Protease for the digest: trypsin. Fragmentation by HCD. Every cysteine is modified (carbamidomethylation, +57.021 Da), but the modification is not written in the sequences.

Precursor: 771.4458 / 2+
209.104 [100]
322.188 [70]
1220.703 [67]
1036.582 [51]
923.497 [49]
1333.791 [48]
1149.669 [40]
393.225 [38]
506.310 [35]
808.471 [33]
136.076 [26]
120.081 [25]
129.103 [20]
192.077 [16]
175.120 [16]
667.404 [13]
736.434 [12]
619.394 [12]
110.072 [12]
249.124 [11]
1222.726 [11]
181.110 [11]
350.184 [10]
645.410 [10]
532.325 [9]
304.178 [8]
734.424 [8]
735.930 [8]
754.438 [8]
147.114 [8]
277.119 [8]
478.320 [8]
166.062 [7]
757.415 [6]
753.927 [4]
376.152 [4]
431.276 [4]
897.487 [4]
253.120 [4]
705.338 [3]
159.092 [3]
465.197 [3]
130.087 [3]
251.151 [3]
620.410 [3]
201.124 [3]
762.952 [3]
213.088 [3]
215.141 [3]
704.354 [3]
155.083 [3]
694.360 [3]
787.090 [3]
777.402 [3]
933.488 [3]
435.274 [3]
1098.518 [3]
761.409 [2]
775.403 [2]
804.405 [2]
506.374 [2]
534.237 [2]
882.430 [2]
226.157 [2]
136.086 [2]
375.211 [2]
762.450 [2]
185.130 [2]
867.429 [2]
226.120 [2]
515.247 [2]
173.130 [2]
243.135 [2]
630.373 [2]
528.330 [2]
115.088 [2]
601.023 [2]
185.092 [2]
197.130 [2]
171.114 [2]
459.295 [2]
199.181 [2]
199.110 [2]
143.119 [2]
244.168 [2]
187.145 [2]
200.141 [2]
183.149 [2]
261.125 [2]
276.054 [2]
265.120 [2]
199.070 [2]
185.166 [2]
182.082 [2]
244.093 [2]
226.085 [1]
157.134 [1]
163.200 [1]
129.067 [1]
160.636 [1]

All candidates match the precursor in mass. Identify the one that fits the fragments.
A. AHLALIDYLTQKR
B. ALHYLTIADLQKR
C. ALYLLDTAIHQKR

The answer is A. Match counts for b and y ions: 19 for A, 6 for B and 4 for C.

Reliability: secure
Fragment assignments:
110.072,imm(H)
136.076,imm(Y)
157.134,internal-LA-CO
175.120,y1
181.110,a2
185.130,internal-LA
187.145,internal-LT-CO
197.130,internal-LT-H2O
209.104,b2
215.141,internal-LT
251.151,internal-HL
304.178,b3-H2O
322.188,b3
393.225,b4
431.276,y3
435.274,internal-HLAL
506.310,b5
532.325,y4
619.394,b6
645.410,y5
667.404,y11^2
734.424,b7
735.930,y12^2
736.434,y12^2 isotope
808.471,y6
897.487,b8
923.497,y7
1036.582,y8
1149.669,y9
1220.703,y10
1333.791,y11